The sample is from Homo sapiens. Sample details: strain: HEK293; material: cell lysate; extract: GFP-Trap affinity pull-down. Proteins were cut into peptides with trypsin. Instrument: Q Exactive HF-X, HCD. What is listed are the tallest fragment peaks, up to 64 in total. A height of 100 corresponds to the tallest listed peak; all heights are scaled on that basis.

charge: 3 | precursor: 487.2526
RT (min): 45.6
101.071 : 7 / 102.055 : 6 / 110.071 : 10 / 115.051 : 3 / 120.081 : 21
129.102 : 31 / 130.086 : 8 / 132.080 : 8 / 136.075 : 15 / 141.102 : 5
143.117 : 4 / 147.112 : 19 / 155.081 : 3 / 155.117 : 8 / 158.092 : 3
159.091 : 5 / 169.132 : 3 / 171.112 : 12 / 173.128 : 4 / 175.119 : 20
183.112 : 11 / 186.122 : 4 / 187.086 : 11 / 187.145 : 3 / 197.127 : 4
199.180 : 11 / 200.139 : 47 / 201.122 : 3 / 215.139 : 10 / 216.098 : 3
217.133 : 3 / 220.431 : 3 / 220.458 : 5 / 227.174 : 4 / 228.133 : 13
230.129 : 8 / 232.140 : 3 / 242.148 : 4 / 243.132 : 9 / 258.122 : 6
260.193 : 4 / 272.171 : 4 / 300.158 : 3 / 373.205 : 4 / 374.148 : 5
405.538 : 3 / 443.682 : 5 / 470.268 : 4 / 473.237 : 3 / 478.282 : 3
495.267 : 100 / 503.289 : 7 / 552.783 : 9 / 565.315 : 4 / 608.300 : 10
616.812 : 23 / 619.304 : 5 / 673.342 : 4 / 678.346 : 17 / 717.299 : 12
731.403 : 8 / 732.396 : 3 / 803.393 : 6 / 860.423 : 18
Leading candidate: NLQDPFYPRGPR, 99%
Modified residues: none; Elemental formula: C66H98N20O18; Calculated monoisotopic mass: 1458.7368 Da; Intensity explained: 46%; Backbone bonds with an ion: 6 of 11; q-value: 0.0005
Peak annotations:
y1	175.119
y2	272.171
y6++	373.205
y8++	495.267
y9++	552.783
y10++	616.812
b2	228.133
y1-NH3	158.092
y5-NH3	565.315
y10-NH3++	608.300
a2	200.139
internal-GP	155.081
internal-LQ	242.148
immonium Q	101.071
immonium F	120.081
immonium Y	136.075